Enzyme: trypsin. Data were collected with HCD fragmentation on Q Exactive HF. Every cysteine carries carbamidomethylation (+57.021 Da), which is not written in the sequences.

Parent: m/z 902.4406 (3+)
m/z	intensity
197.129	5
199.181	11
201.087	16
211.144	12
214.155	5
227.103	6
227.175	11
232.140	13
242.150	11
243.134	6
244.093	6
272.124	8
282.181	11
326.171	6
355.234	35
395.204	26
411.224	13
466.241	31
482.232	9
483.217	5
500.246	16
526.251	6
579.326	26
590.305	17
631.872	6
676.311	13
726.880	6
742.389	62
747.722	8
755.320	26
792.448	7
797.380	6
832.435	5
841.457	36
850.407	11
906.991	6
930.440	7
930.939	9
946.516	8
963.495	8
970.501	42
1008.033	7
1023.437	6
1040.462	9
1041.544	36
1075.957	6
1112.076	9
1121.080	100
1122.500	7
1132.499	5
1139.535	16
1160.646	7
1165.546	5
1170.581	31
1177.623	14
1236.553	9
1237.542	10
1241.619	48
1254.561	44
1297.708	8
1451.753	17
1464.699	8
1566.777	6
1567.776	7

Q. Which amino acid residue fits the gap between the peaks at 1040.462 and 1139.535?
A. The spacing comes out at 99.073. That corresponds to valine (V), residue mass 99.068.

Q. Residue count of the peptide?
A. Number of residues: 25.

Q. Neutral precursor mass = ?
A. By the relation M = (m/z − 1.00728) × 3, M is 2704.300 Da.

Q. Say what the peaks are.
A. 201.087 (internal EA), 211.144 (internal PI), 227.103 (internal PE), 232.140 (y2), 244.093 (internal NE), 272.124 (internal AEA), 282.181 (internal PIA), 326.171 (internal DPI), 395.204 (y3), 411.224 (internal PIAE), 466.241 (y4), 482.232 (b5-H2O), 483.217 (b5-NH3), 500.246 (b5), 579.326 (y5), 742.389 (y6), 797.380 (b8), 841.457 (y7), 970.501 (y8), 1023.437 (b10-NH3), 1040.462 (b10), 1041.544 (y9), 1122.500 (b11-NH3), 1139.535 (b11), 1170.581 (y10), 1236.553 (b12-H2O), 1237.542 (b12-NH3), 1241.619 (y11), 1254.561 (b12), 1451.753 (y13), 1464.699 (b14), 1566.777 (y14), 1567.776 (y14 isotope)

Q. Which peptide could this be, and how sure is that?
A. IGNNTPEANEVDPIAEAEVYIAYGR, 99%

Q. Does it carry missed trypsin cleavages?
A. Zero.

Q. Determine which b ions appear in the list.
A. b5, b8, b10, b11, b12 and b14.